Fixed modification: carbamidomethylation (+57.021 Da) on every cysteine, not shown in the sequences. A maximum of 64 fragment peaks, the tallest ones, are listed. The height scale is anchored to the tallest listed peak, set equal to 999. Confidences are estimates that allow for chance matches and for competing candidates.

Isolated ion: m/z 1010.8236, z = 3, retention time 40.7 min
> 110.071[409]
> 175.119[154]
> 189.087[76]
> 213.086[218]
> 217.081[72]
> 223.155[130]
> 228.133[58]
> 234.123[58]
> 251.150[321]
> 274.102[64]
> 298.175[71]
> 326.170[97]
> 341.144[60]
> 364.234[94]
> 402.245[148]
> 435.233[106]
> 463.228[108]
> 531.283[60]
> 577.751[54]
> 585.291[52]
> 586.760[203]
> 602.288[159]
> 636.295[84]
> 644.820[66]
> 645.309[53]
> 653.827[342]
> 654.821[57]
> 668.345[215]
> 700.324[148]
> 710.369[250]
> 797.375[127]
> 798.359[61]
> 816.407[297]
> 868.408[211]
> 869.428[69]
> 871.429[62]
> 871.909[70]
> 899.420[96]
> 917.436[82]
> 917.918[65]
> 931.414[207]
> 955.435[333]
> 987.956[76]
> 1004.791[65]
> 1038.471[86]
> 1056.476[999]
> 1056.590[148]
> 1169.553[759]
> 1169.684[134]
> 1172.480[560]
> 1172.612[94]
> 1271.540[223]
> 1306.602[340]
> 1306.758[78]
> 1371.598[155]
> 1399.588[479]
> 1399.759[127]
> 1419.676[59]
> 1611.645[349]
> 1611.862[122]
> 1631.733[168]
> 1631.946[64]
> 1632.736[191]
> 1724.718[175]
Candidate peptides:
* SEGTARPAETGDVQPDIHLTSAEHENLR: 0.99
Molecular formula: C125H200N40O48; Theoretical neutral mass: 3029.4439 Da; Organism: Homo sapiens; Neutral mass: 3029.449 Da
Marked peaks: 110.071 = imm(H), 175.119 = y1, 189.087 = a2, 217.081 = b2, 274.102 = b3, 326.170 = int PDI, 341.144 = int QPD, 364.234 = int IHL, 402.245 = y3, 463.228 = int PDIH, 531.283 = y4, 577.751 = b12-H2O²⁺, 586.760 = b12²⁺, 602.288 = b6, 636.295 = b13²⁺, 644.820 = y11-H2O²⁺, 645.309 = y11-NH3²⁺, 653.827 = y11²⁺, 668.345 = y5, 700.324 = b14²⁺, 710.369 = y12²⁺, 816.407 = y14²⁺, 871.429 = y15-H2O²⁺, 899.420 = b9, 1306.602 = b25-NH3²⁺, 1419.676 = b27-H2O²⁺

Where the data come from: The sample was sourced from Homo sapiens. Sample conditions: clinical group: histologically normal; time: adult; material: CD8+ T cells; extract: basic reversed-phase peptide fractionation; method: basic reversed-phase fractionation, LTQ Orbitrap Elite; fraction: 22. The protease used was trypsin. Fragmentation was done with HCD.